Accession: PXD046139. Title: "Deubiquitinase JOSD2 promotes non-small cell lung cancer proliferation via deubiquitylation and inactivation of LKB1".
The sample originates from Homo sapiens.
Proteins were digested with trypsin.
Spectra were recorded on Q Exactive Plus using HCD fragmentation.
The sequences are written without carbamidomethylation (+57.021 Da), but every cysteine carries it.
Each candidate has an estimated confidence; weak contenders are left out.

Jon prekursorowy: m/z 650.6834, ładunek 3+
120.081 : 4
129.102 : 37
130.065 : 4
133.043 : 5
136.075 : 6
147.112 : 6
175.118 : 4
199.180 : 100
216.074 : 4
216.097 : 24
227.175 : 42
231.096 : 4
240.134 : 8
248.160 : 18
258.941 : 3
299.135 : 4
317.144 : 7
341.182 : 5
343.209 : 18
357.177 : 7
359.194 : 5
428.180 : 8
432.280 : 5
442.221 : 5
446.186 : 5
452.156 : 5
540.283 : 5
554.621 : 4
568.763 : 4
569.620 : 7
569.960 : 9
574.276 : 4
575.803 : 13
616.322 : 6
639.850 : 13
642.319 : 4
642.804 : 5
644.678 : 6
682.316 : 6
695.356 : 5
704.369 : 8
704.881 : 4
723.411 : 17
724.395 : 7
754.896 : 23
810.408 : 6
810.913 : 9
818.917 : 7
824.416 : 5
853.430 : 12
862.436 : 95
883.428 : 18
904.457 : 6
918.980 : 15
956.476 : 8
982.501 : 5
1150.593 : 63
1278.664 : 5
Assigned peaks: y1-H2O (129.102), immonium C(cam) (133.043), immonium Y (136.075), y1 (147.112), a2 (199.180), internal SQ (216.097), b2 (227.175), internal TE (231.096), y2 (248.160), internal SQT-H2O (299.135), internal SQT (317.144), internal TEK-H2O (341.182), internal TEK (359.194), y4 (432.280), y7(2+) (442.221), internal SQTE (446.186), internal CYQ (452.156), y10(2+) (575.803), y11(2+) (639.850), precursor-H2O(3+) (644.678), y12-H2O(2+) (695.356), y12(2+) (704.369), y6 (723.411), y13(2+) (754.896), y14-NH3(2+) (810.408), y14-NH3(2+) isotope (810.913), y14(2+) (818.917), y15-H2O(2+) (853.430), y15(2+) (862.436), y7 (883.428), y16(2+) (918.980), y8 (982.501), y10 (1150.593)
Leading candidate: LLSQTEKPAVCYQAITK (99%)
Modifications: only the fixed ones | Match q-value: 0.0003 | Residues whose order the peaks leave open: P8-A9, Y12-Q13, A14-I15